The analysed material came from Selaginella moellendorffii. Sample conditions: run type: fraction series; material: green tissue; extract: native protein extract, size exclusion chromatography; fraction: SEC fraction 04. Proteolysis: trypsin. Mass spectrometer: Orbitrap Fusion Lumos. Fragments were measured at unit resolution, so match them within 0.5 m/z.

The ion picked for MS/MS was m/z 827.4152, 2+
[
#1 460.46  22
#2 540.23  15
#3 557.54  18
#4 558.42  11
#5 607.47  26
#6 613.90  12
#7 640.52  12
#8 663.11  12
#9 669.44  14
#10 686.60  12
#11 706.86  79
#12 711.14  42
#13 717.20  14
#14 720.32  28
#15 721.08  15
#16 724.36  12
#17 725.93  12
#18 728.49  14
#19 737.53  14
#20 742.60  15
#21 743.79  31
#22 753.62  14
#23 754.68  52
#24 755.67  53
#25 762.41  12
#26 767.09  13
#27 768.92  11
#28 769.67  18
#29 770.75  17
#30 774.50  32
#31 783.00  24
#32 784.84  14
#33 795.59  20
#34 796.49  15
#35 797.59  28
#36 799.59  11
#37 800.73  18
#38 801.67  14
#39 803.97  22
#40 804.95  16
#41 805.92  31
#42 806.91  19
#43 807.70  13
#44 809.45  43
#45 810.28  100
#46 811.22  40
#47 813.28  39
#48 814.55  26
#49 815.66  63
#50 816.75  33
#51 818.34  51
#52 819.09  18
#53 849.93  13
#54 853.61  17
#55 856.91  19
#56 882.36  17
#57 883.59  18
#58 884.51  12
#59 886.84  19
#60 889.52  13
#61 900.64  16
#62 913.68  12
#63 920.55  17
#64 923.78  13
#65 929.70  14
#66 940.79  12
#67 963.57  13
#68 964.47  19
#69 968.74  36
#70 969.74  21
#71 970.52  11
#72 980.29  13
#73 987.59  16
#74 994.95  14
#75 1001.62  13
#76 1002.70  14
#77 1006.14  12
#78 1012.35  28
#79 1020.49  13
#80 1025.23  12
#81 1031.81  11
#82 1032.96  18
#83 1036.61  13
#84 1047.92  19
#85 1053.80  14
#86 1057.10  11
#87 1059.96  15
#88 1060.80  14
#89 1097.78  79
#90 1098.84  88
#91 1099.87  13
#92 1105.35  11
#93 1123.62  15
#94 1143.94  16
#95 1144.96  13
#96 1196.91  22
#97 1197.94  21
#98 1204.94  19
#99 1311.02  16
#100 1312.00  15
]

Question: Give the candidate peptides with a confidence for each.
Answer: TNQNVEDVFFTIAR [very high, 99%]

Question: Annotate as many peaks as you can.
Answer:
ion	m/z
y4	460.46
b5	557.54
y5	607.47
b6-NH3	669.44
b6	686.60
y6-NH3	737.53
y6	754.68
prec-H2O 2+	818.34
y7	853.61
b8-NH3	883.59
b8-NH3 13C	884.51
b8	900.64
y8	968.74
y8 13C	969.74
y9	1097.78
y10	1196.91

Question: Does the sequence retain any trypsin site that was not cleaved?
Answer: Zero missed sites.

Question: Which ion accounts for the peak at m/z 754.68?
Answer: m/z 754.68 represents y6, namely the last 6 residues (FFTIAR), charge 1+.

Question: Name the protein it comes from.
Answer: Rab family GTPase (Rab8a-1, D8RW79), residues 162 to 175.

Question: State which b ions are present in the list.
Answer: b5, b6 and b8.